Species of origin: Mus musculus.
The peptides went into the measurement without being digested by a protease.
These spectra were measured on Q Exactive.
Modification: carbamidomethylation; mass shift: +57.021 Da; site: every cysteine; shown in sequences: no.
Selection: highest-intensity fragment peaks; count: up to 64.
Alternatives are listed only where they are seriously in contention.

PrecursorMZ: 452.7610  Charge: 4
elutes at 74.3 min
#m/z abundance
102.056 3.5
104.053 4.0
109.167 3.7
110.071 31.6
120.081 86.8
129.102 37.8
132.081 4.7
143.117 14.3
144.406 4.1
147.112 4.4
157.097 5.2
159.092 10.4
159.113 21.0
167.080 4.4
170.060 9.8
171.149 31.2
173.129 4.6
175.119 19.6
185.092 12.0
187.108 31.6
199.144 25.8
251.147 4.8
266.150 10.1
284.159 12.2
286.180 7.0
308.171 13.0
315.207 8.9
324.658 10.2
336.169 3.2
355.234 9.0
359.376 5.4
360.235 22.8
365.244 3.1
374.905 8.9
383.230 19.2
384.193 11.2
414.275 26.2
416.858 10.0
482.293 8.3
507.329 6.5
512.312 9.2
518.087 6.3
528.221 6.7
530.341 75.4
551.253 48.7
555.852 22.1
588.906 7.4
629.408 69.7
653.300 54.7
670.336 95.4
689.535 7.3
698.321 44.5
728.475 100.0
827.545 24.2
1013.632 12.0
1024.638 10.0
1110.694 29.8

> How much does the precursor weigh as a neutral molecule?
Neutral mass = 4 × (m/z − 1.00728) = 1807.015 Da.

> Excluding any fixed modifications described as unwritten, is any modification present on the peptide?
No reportable modification.

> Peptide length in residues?
Residue count: 17.

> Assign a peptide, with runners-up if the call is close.
1. GLHQDFPSVVVVGLGKR (99%)

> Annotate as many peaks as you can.
| m/z | ion |
|---|---|
| 175.119 | y1 |
| 360.235 | y3 |
| 530.341 | y5 |
| 629.408 | y6 |
| 315.207 | y6²⁺ |
| 728.475 | y7 |
| 827.545 | y8 |
| 414.275 | y8²⁺ |
| 1013.632 | y10 |
| 507.329 | y10²⁺ |
| 1110.694 | y11 |
| 555.852 | y11²⁺ |
| 308.171 | b3 |
| 551.253 | b5 |
| 698.321 | b6 |
| 143.117 | a2 |
| 129.102 | int VG-CO |
| 157.097 | int VG |
| 159.113 | int SV-CO |
| 167.080 | int PS-H2O |
| 171.149 | int VV-CO |
| 185.092 | int PS |
| 187.108 | int SV |
| 199.144 | int VV |
| 266.150 | int PSV-H2O |
| 284.159 | int PSV |
| 355.234 | int VVVG |
| 383.230 | int PSVV |
| 482.293 | int PSVVV |
| 528.221 | int HQDF |
| 110.071 | Imm-H |
| 120.081 | Imm-F |

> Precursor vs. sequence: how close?
Error +2.5 ppm vs. calculated m/z 452.7599.

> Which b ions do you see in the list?
b3, b5 and b6.